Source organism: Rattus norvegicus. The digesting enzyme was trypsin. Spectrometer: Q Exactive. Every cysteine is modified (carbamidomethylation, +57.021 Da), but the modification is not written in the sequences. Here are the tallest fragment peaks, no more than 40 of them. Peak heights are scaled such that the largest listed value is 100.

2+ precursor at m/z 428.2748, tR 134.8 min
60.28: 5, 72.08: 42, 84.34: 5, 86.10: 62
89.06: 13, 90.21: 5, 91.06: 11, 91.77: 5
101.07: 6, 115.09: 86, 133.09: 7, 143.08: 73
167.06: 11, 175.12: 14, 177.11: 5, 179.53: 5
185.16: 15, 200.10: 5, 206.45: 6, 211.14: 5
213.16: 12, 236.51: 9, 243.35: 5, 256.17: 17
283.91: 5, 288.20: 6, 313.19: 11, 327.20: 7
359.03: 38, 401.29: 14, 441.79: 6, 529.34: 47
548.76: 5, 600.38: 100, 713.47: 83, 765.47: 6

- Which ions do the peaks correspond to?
  imm. V (72.08); imm. L/I (86.10); imm. Q (101.07); a1 (115.09); b1 (143.08); y1 (175.12); int. AQ (200.10); b2 (256.17); y2 (288.20); int. LAQ (313.19); b3 (327.20); y3 (401.29); y4 (529.34); y5 (600.38); y6 (713.47)

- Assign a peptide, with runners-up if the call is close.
  1. (carb)-VLAQLLR | strong

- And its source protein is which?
  ProSAAS (Pcsk1n, Q9QXU9), residues 105 to 111.

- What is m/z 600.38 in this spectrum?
  m/z 600.38 is labelled y5, which refers to the last 5 residues (AQLLR), charge 1+.